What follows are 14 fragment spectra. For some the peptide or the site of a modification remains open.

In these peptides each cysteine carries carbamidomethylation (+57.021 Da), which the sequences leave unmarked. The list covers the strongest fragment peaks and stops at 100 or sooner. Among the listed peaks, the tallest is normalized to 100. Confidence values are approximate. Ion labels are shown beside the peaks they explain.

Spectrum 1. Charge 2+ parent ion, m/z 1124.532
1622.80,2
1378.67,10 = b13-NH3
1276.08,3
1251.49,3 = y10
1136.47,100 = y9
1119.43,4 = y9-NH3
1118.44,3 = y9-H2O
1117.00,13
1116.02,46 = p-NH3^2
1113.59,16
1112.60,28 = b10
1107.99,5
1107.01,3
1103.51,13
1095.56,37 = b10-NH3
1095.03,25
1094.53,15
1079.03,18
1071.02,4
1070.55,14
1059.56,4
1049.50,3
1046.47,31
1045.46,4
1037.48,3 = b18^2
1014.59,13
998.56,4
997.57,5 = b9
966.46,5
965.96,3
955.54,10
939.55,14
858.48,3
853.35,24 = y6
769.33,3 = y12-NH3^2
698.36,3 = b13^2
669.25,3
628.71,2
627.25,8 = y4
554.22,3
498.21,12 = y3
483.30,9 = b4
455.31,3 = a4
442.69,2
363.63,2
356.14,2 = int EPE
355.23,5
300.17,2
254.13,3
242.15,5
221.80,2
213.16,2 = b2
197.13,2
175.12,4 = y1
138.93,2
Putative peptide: VLNRPGGFRDPGEPEEYCR (prob. 0.90)
Theoretical neutral mass: 2247.0491 Da
Share of listed intensity explained: 54%
Bond coverage: 8 of 18
Source protein: Calmodulin (NCU06617, Q7S9P8)
Position in protein: 61-79

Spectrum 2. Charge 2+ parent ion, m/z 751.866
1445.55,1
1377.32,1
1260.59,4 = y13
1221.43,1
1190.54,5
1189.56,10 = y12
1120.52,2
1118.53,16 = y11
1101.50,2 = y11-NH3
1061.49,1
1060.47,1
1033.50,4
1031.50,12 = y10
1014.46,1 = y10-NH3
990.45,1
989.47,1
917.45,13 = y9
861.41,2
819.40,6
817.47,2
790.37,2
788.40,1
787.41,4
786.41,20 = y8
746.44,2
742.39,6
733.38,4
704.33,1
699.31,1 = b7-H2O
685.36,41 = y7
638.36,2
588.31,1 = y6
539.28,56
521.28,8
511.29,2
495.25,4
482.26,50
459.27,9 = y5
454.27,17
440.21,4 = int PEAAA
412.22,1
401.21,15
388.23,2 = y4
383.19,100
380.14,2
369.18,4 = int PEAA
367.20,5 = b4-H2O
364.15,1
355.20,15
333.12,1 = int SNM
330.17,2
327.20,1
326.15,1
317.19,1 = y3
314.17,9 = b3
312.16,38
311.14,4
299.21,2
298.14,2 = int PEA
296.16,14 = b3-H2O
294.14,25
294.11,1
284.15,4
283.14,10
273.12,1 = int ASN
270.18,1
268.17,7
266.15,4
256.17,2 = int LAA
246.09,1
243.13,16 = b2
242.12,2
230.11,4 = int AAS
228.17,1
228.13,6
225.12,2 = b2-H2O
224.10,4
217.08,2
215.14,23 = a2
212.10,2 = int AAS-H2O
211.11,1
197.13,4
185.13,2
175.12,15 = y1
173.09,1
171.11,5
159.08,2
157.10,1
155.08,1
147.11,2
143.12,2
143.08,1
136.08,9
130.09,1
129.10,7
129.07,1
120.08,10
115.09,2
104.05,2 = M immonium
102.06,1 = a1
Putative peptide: ELAASNMTPEAAAAR (prob. 0.99)
Theoretical neutral mass: 1501.7195 Da
Share of listed intensity explained: 33%
Bond coverage: 12 of 14
Source protein: Elongation factor G, mitochondrial (mef1, Q7SH14)
Position in protein: 75-89

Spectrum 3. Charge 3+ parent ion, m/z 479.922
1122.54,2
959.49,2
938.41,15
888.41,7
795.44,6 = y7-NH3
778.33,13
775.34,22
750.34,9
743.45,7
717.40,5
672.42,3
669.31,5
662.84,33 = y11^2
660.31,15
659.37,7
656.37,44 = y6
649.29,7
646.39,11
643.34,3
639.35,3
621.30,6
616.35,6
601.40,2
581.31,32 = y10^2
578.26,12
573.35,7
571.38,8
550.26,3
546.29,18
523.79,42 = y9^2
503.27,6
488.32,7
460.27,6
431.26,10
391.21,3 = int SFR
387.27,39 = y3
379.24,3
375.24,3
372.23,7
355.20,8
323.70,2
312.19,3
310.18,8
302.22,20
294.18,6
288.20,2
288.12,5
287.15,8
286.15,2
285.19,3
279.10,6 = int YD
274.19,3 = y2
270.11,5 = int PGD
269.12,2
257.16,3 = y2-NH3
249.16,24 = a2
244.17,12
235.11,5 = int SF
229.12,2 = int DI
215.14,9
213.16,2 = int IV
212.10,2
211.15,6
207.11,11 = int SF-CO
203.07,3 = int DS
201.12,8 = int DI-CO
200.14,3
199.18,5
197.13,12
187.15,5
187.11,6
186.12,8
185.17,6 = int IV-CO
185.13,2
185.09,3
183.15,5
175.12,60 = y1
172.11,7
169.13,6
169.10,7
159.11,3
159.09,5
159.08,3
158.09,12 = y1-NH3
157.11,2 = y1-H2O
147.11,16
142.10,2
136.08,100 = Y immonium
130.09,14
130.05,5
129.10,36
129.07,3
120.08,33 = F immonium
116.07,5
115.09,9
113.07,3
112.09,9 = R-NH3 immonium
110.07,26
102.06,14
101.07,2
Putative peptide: IYDSFRPGDIVR (prob. 0.99)
Theoretical neutral mass: 1436.7412 Da
Share of listed intensity explained: 47%
Bond coverage: 7 of 11
Source protein: Exosome component 1 (NCU04155, Q1K7K5)
Position in protein: 144-155

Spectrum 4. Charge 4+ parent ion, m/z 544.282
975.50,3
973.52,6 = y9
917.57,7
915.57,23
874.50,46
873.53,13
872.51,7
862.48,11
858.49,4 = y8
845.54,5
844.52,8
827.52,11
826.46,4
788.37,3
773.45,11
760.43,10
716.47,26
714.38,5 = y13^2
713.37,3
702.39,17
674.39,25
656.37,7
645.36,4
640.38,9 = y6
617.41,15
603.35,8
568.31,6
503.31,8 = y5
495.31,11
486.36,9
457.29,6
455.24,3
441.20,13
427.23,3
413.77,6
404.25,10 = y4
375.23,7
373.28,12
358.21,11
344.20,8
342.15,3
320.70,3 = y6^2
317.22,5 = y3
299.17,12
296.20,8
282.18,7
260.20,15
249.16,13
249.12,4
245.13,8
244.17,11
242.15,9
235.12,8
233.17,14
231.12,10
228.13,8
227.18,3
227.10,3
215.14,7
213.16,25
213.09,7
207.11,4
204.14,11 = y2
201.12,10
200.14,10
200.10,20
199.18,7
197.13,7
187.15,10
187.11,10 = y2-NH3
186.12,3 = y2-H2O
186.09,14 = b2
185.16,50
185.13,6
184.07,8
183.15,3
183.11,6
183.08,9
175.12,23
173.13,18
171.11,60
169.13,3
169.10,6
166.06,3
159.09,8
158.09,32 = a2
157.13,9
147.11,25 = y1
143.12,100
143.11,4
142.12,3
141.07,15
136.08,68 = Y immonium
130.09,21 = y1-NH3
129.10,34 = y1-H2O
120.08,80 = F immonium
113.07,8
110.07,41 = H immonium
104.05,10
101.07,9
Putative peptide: NAYLTSPHGFLDFAHVSLGK (prob. 0.98)
Theoretical neutral mass: 2173.0956 Da
Share of listed intensity explained: 29%
Bond coverage: 10 of 19
Source protein: Mitochondrial intermediate peptidase (oct-1, Q7SDD5)
Position in protein: 94-113

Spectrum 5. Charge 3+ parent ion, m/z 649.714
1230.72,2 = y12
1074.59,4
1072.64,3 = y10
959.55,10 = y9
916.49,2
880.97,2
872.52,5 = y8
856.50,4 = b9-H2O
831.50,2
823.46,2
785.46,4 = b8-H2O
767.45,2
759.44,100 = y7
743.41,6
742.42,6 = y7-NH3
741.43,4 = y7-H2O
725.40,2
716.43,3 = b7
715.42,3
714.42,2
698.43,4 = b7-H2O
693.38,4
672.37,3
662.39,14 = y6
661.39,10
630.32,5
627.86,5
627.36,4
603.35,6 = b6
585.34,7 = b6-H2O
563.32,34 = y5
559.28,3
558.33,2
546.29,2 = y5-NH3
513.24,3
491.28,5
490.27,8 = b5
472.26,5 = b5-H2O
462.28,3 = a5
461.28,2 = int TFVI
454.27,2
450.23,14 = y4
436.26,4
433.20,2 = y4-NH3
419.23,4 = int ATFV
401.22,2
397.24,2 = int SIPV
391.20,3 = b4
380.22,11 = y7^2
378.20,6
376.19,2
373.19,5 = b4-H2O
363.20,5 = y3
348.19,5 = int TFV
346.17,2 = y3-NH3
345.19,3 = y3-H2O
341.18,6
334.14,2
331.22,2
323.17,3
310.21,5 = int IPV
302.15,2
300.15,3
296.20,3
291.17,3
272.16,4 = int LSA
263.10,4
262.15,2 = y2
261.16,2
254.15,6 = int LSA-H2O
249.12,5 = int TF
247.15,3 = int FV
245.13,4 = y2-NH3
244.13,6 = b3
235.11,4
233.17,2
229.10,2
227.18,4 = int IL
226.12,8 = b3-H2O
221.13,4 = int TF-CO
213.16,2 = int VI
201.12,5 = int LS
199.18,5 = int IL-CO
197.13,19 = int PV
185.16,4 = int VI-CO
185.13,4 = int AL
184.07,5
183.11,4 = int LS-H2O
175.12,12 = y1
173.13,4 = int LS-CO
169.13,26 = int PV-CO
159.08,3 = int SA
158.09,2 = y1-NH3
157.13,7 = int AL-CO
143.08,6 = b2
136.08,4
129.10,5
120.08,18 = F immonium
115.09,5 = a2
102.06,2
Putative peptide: AATFVILSALSIPVISTSR via the M+1 peak (prob. 0.90)
Theoretical neutral mass: 1945.1248 Da
Share of listed intensity explained: 76%
Bond coverage: 16 of 18

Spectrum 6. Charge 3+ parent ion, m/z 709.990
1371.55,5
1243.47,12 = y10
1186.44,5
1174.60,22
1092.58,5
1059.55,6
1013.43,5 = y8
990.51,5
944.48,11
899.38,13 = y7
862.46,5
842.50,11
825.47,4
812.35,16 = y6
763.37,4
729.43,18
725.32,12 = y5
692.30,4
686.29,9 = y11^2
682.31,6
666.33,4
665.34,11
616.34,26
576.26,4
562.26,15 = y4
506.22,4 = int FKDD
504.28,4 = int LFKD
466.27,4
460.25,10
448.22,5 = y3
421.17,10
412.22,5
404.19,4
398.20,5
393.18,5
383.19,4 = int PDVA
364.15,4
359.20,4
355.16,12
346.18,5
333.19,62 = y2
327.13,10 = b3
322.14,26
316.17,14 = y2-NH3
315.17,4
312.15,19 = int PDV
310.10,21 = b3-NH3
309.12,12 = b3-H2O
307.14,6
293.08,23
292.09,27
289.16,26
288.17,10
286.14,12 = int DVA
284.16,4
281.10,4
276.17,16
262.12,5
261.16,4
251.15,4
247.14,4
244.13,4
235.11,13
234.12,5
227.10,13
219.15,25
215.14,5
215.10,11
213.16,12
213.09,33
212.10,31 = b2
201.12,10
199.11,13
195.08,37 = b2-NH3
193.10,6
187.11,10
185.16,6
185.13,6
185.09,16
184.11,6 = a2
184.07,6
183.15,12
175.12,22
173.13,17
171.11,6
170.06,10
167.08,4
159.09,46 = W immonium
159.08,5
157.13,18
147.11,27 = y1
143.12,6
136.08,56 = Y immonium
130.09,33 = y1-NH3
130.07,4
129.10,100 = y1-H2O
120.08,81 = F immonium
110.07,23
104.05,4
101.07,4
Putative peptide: NPDVALFKDDNSSYNDWK (prob. 0.99)
Theoretical neutral mass: 2126.9545 Da
Share of listed intensity explained: 48%
Bond coverage: 12 of 17
Source protein: glucokinase (NCU00575, Q7SF75)
Position in protein: 563-580

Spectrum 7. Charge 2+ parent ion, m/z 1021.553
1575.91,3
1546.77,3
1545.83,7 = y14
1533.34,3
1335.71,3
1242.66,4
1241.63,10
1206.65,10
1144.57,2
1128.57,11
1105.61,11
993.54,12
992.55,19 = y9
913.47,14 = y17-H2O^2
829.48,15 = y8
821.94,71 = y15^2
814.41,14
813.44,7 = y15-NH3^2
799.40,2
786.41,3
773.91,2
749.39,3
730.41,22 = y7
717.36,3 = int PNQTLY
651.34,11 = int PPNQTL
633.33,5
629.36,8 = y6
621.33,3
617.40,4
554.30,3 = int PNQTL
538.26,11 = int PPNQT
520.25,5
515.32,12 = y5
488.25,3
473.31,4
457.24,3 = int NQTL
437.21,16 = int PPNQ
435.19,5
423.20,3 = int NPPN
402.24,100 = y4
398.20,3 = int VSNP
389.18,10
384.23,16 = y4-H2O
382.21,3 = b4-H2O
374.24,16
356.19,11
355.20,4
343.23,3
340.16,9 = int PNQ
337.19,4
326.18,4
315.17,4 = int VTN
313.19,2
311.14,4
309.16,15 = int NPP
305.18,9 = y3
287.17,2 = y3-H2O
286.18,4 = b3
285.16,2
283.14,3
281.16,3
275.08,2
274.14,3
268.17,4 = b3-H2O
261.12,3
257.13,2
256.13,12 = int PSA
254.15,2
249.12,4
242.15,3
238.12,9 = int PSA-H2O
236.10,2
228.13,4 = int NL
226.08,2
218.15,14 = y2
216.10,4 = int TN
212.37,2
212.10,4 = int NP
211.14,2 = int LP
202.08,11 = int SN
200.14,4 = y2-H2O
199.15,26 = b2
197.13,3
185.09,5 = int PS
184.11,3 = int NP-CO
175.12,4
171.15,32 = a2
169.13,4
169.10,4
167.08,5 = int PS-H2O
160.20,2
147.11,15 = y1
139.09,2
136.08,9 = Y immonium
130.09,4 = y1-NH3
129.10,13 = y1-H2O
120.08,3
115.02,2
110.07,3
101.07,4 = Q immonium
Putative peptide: VVSNPPNQTLYVTNLPSAK (prob. 0.99)
Theoretical neutral mass: 2041.0844 Da
Share of listed intensity explained: 70%
Bond coverage: 13 of 18
Source protein: U2 small nuclear ribonucleoprotein B (NCU02780, Q7SE14)
Position in protein: 15-33

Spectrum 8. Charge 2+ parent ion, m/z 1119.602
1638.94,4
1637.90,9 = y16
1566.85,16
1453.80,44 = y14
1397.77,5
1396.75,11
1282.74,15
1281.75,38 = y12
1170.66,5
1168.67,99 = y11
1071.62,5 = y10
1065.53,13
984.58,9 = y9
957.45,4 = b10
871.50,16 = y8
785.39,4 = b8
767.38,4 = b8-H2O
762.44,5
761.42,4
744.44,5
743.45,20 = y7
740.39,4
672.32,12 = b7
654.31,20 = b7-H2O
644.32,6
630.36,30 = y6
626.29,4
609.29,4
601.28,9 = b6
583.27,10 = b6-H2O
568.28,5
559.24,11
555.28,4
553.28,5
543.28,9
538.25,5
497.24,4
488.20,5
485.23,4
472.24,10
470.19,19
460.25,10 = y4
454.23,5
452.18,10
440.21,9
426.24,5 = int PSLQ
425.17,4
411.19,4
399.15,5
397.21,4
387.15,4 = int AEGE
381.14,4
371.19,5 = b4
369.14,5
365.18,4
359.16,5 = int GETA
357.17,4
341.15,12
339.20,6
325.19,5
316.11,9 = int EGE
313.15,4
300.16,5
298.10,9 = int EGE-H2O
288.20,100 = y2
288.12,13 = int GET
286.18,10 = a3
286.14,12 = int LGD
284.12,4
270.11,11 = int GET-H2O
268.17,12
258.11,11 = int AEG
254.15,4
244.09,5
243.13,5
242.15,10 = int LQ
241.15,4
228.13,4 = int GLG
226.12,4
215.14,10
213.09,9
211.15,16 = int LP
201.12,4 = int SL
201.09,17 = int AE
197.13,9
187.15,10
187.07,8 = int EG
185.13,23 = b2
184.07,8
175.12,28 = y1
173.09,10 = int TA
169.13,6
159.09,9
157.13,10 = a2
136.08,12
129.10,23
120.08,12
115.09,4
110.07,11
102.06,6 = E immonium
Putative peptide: LAEGETALGDLPSLQLGLGDLR (prob. 0.95)
Theoretical neutral mass: 2237.1903 Da
Share of listed intensity explained: 61%
Bond coverage: 15 of 21
Source protein: Nuclear pore protein (NCU01702, Q7RVQ2)
Position in protein: 233-254

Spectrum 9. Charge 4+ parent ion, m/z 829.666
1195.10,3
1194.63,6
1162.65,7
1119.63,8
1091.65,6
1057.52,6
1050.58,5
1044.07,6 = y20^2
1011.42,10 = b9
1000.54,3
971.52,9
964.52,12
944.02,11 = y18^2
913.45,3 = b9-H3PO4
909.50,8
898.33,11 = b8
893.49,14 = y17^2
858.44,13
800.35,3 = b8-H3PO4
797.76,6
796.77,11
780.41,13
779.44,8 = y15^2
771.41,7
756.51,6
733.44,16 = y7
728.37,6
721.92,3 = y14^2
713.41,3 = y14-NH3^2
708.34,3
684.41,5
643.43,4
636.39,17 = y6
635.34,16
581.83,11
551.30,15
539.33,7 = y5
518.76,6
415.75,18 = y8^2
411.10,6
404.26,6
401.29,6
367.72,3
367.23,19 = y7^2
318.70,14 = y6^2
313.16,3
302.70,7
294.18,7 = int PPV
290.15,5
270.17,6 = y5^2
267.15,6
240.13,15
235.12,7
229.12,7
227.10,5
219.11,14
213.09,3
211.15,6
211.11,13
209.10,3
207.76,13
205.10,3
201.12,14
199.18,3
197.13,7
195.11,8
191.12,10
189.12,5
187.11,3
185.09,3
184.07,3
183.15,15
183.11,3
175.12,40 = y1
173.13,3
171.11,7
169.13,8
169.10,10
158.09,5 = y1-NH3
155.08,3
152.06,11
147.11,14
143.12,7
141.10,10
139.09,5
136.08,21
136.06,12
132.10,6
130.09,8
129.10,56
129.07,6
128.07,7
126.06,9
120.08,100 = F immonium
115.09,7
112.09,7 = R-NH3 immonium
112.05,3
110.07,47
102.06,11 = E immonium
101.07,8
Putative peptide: RS(+79.97)SATAEDLFASITLDDRPSGSKPPPPPVAR (prob. 0.35) / RSS(+79.97)ATAEDLFASITLDDRPSGSKPPPPPVAR (prob. 0.35) / RSSAT(+79.97)AEDLFASITLDDRPSGSKPPPPPVAR (prob. 0.20)
These differ only in where the modification sits.
Source protein: Pal1-domain-containing protein (NCU00687, Q7SHW7)
Position in protein: 85-115

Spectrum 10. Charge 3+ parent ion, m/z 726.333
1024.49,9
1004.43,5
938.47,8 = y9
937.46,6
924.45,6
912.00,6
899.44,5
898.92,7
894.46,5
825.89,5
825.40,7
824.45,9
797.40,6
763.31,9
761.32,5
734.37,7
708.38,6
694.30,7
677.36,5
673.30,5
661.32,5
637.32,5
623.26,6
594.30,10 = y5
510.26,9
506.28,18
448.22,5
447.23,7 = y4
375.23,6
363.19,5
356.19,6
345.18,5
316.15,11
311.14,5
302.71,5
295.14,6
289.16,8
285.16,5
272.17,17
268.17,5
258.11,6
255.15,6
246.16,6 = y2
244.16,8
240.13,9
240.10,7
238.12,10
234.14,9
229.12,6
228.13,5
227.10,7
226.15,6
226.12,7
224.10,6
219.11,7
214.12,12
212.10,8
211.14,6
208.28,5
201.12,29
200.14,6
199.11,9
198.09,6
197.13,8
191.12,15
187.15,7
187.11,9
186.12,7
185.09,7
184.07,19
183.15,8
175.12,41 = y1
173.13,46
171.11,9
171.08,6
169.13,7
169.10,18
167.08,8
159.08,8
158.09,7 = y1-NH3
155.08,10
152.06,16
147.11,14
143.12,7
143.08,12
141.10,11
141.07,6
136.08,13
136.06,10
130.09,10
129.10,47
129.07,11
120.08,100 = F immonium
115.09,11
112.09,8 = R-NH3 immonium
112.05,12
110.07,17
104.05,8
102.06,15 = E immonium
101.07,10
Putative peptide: RDT(+79.97)PLSATSETGSSLFSNAR (prob. 0.15) / RDTPLSATS(+79.97)ETGSSLFSNAR (prob. 0.15) / RDTPLS(+79.97)ATSETGSSLFSNAR (prob. 0.15) / RDTPLSAT(+79.97)SETGSSLFSNAR (prob. 0.15) / other (prob. 0.40)
These differ only in where the modification sits.

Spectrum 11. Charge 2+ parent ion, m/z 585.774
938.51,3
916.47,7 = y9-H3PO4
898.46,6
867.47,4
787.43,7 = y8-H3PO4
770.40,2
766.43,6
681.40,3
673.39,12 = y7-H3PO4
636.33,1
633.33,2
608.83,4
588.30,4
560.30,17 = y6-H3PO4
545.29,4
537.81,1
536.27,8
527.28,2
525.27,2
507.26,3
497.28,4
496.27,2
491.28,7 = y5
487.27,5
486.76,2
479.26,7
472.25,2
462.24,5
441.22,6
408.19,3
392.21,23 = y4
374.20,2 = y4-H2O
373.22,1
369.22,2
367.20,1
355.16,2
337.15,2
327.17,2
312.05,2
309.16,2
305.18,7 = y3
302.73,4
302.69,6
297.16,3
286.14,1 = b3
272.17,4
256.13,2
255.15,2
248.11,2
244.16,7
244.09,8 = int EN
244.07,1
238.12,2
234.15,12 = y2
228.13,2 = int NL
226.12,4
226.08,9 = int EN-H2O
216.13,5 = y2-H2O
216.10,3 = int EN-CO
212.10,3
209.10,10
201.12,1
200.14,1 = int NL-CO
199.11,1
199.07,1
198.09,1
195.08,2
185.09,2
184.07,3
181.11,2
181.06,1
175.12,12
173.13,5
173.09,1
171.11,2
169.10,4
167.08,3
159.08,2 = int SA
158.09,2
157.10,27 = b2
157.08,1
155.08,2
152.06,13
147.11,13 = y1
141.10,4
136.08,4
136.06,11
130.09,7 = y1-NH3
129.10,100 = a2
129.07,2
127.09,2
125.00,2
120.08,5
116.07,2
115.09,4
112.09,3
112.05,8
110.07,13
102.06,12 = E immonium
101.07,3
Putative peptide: GVENLS(+79.97)VSASK (prob. 0.99)
Theoretical neutral mass: 1169.5329 Da
Share of listed intensity explained: 51%
Bond coverage: 7 of 10
Source protein: Leucine--tRNA ligase, cytoplasmic (leu-6, P10857)
Position in protein: 10-20

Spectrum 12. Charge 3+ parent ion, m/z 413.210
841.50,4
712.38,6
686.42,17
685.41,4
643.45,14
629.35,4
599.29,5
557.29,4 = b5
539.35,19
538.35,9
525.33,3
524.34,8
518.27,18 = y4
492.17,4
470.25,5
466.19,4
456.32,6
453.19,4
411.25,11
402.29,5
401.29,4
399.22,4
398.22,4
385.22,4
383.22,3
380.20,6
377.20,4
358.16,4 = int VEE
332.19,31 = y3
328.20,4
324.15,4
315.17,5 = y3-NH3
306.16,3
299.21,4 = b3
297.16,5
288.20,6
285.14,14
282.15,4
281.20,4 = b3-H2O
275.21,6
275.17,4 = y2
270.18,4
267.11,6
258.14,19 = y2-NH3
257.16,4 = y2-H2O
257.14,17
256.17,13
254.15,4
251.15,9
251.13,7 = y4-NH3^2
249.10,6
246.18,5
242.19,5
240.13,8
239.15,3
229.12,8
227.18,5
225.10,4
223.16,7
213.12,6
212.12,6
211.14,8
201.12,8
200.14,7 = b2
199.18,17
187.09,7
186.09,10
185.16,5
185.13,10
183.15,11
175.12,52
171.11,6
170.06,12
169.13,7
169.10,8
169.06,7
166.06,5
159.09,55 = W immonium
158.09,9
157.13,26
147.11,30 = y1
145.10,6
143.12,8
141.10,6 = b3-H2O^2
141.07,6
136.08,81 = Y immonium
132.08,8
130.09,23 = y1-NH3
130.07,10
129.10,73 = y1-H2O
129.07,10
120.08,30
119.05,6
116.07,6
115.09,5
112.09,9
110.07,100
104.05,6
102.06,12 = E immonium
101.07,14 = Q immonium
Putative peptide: AKVEEYWGQK (prob. 0.99)
Theoretical neutral mass: 1236.6139 Da
Share of listed intensity explained: 35%
Bond coverage: 7 of 9
Source protein: Sulfite reductase [NADPH] subunit beta (cys-4, Q7S8U6)
Position in protein: 1279-1288

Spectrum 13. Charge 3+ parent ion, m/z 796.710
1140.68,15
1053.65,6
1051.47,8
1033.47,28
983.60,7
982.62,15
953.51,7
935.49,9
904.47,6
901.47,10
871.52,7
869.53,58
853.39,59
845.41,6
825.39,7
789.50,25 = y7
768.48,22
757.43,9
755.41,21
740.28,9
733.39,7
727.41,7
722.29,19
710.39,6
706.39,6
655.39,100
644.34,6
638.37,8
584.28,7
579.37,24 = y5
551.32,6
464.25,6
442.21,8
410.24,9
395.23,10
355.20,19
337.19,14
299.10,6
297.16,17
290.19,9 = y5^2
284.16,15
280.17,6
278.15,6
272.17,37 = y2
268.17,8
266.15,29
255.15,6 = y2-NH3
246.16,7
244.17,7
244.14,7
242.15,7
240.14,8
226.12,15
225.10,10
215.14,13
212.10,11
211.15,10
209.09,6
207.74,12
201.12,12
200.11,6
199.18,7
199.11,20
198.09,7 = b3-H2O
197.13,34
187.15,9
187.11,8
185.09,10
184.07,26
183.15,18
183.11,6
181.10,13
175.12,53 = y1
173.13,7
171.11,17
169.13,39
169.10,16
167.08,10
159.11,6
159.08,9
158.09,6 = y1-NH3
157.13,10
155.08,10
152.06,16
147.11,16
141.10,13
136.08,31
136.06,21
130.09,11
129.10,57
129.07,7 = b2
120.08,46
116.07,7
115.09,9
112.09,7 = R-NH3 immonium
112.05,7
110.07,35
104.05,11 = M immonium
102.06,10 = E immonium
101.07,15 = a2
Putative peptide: AGSGDT(+79.97)LLEDAMDDKPLPPIPR (prob. 0.35) / AGS(+79.97)GDTLLEDAMDDKPLPPIPR (prob. 0.25) / other (prob. 0.40)
These differ only in where the modification sits.

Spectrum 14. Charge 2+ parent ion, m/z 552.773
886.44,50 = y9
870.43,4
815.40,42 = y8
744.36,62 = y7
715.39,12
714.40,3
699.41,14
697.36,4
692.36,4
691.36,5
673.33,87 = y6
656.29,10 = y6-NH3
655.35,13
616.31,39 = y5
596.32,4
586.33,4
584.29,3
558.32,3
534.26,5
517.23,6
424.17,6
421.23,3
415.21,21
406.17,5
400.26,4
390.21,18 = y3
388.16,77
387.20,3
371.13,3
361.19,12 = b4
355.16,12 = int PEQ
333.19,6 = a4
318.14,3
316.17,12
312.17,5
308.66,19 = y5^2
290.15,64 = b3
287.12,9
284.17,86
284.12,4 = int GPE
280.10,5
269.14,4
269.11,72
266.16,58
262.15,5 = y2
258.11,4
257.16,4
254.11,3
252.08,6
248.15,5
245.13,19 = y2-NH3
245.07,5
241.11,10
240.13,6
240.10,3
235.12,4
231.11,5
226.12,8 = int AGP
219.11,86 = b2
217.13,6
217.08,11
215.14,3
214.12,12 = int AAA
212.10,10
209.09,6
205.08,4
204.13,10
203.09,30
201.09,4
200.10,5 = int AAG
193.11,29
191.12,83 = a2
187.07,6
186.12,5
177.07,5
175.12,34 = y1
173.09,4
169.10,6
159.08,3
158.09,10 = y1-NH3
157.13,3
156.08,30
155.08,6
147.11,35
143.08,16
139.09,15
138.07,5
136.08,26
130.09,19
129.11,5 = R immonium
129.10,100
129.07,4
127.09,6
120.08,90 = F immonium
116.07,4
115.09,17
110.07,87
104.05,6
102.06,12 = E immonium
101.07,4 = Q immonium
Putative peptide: AFAAAGPEQSR (prob. 0.99)
Theoretical neutral mass: 1103.5360 Da
Share of listed intensity explained: 44%
Bond coverage: 8 of 10
Source protein: tRNA ligase (NCU04410, Q7RZ64)
Position in protein: 673-683

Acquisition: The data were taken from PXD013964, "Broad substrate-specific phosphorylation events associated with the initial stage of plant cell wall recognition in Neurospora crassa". Source species: Neurospora crassa. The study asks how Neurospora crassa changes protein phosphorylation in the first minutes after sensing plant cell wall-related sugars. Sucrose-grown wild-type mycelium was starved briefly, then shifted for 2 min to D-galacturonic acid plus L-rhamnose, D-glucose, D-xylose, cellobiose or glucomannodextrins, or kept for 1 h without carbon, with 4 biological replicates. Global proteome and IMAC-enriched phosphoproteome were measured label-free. The peptides result from digestion with trypsin. Acquisition instrument: Q Exactive.